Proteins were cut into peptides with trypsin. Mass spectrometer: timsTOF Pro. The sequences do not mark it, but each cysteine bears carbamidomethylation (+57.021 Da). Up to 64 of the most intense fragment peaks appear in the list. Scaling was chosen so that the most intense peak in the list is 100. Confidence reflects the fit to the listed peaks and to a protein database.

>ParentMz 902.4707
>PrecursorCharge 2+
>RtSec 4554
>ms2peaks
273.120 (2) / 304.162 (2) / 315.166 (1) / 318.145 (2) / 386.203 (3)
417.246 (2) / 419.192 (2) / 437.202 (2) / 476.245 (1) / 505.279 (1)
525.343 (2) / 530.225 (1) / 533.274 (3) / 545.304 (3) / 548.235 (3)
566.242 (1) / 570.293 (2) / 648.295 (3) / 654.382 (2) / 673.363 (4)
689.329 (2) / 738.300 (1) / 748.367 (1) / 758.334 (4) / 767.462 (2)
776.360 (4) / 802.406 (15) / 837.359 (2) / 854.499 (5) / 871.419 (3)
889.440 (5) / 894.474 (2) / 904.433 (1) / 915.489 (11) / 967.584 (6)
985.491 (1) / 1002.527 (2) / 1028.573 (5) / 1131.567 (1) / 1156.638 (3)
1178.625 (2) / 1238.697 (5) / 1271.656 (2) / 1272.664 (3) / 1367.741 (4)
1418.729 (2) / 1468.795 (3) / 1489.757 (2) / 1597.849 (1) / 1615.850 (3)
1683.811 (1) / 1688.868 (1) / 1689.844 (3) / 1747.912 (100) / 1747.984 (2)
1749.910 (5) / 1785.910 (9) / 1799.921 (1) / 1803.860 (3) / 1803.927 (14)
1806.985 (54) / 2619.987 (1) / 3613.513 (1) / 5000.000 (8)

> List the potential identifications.
1. ISNAFDQLIEQQIER (prob. 0.99)

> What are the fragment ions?
304.162: y2; 417.246: y3; 545.304: y4; 673.363: y5; 802.406: y6; 915.489: y7; 1028.573: y8; 1156.638: y9; 1271.656: y10; 1418.729: y11; 1489.757: y12; 315.166: b3; 386.203: b4; 533.274: b5; 648.295: b6; 776.360: b7; 889.440: b8; 1002.527: b9; 1131.567: b10; 985.491: b9-NH3; 505.279: a5; 748.367: a7; 1803.927: prec; 273.120: int. SNA; 1272.664: y10+i